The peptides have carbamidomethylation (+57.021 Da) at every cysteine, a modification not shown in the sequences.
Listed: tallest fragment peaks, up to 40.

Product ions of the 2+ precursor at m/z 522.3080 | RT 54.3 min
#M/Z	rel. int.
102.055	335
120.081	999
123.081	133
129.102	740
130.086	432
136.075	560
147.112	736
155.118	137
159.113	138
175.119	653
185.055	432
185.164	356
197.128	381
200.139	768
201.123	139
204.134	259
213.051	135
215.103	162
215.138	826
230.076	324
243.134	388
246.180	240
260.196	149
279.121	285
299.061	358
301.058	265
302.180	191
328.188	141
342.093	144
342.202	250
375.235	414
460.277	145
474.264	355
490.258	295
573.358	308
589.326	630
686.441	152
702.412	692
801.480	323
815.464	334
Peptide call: ELVLVDTVR
Conf.: almost certain, 99%
Theoretical neutral mass: 1042.6023 Da
Precursor mass error: -0.8 ppm
Cleavages seen: 6 of 8
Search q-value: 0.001
From protein: Pyrophosphate-dependent phosphofructose kinase (PFK_1, B7GE27)
Position in protein: 156-164
Precursor neutral mass: 1042.601 Da
Stretches of unproven order: E1-L2, T7-V8
Fragment annotation: 102.055 (a1+) | 175.119 (y1+) | 215.138 (a2+) | 243.134 (b2+) | 328.188 (internal LVD) | 342.202 (b3+) | 375.235 (y3+) | 490.258 (y4+) | 589.326 (y5+) | 702.412 (y6+) | 801.480 (y7+)

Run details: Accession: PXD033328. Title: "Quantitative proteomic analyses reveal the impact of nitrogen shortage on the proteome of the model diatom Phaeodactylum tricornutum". Organism of origin: Phaeodactylum tricornutum. The peptides come from proteins digested with trypsin. Data were collected with HCD fragmentation on Q Exactive HF.